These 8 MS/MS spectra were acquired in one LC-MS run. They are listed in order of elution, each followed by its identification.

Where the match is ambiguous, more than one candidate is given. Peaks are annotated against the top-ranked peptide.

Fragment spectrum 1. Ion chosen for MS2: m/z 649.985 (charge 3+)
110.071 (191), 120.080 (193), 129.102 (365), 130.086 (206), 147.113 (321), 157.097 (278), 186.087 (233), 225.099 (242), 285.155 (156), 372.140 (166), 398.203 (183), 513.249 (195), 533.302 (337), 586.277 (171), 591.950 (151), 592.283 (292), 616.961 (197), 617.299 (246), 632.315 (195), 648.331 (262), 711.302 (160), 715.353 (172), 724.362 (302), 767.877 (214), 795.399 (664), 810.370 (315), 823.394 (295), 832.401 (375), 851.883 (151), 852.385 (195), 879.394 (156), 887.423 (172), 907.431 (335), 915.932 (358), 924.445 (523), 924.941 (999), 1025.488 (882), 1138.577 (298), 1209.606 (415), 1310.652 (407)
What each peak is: 110.071 imm H, 120.080 imm F, 129.102 a2, 130.086 y1-NH3, 147.113 y1, 157.097 b2, 186.087 internal GQ, 225.099 internal SH, 285.155 b3, 398.203 y6 2+, 513.249 y8 2+, 533.302 y4, 616.961 y16 3+, 617.299 y16 3+ isotope, 648.331 y5, 715.353 y12-H2O 2+, 724.362 y12 2+, 767.877 y13 2+, 795.399 y6, 810.370 b8, 823.394 y14-H2O 2+, 832.401 y14 2+, 887.423 y15-H2O 2+, 915.932 y16-H2O 2+, 924.445 y7, 924.941 y16 2+, 1025.488 y8, 1138.577 y9, 1209.606 y10, 1310.652 y11
First choice: VGQESHTALTEFDRTEK - 99%

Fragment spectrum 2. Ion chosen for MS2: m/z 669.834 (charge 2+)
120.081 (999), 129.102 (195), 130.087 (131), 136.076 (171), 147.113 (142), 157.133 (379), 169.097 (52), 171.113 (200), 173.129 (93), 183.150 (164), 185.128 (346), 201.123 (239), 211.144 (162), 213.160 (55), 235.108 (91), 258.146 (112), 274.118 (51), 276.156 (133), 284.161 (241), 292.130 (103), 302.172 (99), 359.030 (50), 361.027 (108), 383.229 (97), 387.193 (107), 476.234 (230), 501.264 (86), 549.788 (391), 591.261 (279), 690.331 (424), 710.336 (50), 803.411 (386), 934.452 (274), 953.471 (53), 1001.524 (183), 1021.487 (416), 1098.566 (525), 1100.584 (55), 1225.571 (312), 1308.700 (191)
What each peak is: 120.081 imm F, 129.102 y1-H2O, 130.087 y1-NH3, 147.113 y1, 171.113 b2, 213.160 internal IV, 235.108 internal FS, 258.146 y2-H2O, 274.118 internal GFS-H2O, 276.156 y2, 292.130 internal GFS, 387.193 y3-H2O, 476.234 y4, 591.261 y5, 690.331 y6, 803.411 y7, 1021.487 y9, 1225.571 y11
First choice: IGFSMIVDAEEK - 99%

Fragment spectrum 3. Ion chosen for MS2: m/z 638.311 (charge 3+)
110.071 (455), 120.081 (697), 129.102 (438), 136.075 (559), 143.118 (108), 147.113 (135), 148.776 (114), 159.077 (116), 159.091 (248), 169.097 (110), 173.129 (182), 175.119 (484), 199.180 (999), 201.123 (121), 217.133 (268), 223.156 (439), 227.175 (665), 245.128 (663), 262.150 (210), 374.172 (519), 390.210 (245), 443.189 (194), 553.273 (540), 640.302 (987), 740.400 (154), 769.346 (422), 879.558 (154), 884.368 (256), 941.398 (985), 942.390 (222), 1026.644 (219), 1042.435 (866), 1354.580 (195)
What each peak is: 120.081 imm F, 136.075 imm Y, 159.077 internal TG, 169.097 internal AP, 173.129 internal SL-CO, 175.119 y1, 199.180 a2, 201.123 internal SL, 227.175 b2, 245.128 y2-NH3, 262.150 y2, 374.172 internal PFE, 390.210 y3, 553.273 y4, 640.302 y5, 740.400 b7-H2O, 769.346 y6, 884.368 y7, 941.398 y8, 1042.435 y9, 1354.580 y12-NH3
First choice: ILAPFESLTGDESYQSR - 99%

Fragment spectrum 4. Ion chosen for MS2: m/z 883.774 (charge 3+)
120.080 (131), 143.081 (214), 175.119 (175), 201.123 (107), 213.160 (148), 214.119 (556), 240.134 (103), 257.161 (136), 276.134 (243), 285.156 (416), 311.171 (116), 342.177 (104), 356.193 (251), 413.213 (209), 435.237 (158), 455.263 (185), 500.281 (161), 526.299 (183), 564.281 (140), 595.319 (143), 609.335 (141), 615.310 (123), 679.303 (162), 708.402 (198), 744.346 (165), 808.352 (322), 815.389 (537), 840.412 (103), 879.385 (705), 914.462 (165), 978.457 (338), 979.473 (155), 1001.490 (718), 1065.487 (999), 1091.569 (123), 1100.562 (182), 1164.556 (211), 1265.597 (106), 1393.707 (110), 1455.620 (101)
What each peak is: 143.081 b2, 175.119 y1, 201.123 internal TV, 214.119 b3, 257.161 a4, 285.156 b4, 356.193 b5, 413.213 b6, 435.237 y3, 500.281 y4-CH4SO, 526.299 b7, 564.281 y4, 609.335 b8-H2O, 615.310 y5-CH4SO, 679.303 y5, 708.402 b9-H2O, 808.352 y6, 815.389 y7-CH4SO, 879.385 y7, 914.462 y8-CH4SO, 978.457 y8, 1001.490 y9-CH4SO, 1065.487 y9, 1100.562 y10-CH4SO, 1164.556 y10, 1265.597 y11
First choice: AAAAAGLTVAEVTGSNTVSVAEDELM(ox)R - 99%

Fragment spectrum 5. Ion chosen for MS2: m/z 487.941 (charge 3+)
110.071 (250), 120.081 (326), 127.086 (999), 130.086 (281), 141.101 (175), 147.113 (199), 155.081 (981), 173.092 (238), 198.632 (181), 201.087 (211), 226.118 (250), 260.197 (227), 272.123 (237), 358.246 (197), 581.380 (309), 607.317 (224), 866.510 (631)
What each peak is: 110.071 imm H, 127.086 a2, 130.086 y1-NH3, 147.113 y1, 155.081 b2, 173.092 internal AE-CO, 201.087 internal AE, 226.118 b3, 260.197 y2, 272.123 internal AEA, 581.380 y5, 866.510 y8
First choice: GPAEAAVDAVHAILK - 90%

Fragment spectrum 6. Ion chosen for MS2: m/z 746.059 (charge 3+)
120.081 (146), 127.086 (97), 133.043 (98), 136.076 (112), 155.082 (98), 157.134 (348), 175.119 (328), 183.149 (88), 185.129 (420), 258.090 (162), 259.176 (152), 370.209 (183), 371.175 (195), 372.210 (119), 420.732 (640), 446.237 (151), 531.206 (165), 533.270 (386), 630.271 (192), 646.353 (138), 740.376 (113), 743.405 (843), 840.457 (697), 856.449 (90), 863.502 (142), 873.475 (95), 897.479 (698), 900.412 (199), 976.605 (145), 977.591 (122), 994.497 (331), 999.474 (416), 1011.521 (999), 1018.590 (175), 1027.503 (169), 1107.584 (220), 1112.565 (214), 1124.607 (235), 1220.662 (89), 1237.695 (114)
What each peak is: 127.086 internal GP-CO, 133.043 imm C(cam), 155.082 internal GP, 157.134 a2, 175.119 y1, 185.129 b2, 258.090 internal PC(cam), 370.209 b4, 371.175 internal PC(cam)L, 372.210 y7 2+, 420.732 y8 2+, 446.237 y4, 531.206 internal PC(cam)LC(cam), 533.270 y5, 630.271 internal PC(cam)LC(cam)V, 646.353 y6, 740.376 b7, 743.405 y7, 840.457 y8, 897.479 y9, 900.412 b8, 994.497 y10-NH3, 999.474 b9, 1011.521 y10, 1107.584 y11-NH3, 1112.565 b10, 1124.607 y11, 1220.662 y12-NH3, 1237.695 y12
First choice: ALGQPC(cam)LC(cam)VLINGPPISGVDR - 99%

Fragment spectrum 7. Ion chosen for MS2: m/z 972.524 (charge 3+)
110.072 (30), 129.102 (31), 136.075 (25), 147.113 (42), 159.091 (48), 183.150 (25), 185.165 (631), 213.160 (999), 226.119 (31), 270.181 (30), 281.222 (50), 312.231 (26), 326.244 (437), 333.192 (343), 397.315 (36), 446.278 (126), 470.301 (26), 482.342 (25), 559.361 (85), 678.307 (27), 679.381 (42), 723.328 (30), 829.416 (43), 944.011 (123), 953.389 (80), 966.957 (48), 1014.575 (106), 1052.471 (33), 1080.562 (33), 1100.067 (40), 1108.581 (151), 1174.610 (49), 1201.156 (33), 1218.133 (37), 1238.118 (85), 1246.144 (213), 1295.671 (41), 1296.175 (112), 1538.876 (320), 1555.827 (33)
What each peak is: 110.072 imm H, 129.102 y1-H2O, 147.113 y1, 159.091 imm W, 185.165 a2, 213.160 b2, 270.181 internal LVG, 312.231 internal VLV, 326.244 b3, 333.192 y2, 446.278 y3, 482.342 b5, 559.361 y4, 944.011 y17 2+, 1014.575 y9, 1100.067 y21-NH3 2+, 1108.581 y21 2+, 1246.144 y24 2+, 1295.671 y25 2+, 1296.175 y25 2+ isotope, 1538.876 y14
First choice: IVLVGSMGGTNPNHPLNSLGNGNILIWK - 90%

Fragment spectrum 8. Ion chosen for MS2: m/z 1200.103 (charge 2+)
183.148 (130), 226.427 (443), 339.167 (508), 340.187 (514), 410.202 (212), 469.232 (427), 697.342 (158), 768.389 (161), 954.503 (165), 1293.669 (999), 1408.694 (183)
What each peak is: 339.167 b3, 340.187 internal PLE, 410.202 b4, 469.232 internal PLEE, 697.342 internal PLEEID, 1293.669 y11, 1408.694 y12
First choice: (pyro)-QLNAPLEEIDPEIADIIEHEK - 90%

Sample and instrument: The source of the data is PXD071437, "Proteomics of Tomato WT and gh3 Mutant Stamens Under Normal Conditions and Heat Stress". The sample was prepared from Solanum lycopersicum. Sample conditions: strain: Micro-Tom; material: stamens from 10 mm floral buds. The peptides result from digestion with trypsin. The peptides were measured on Q Exactive.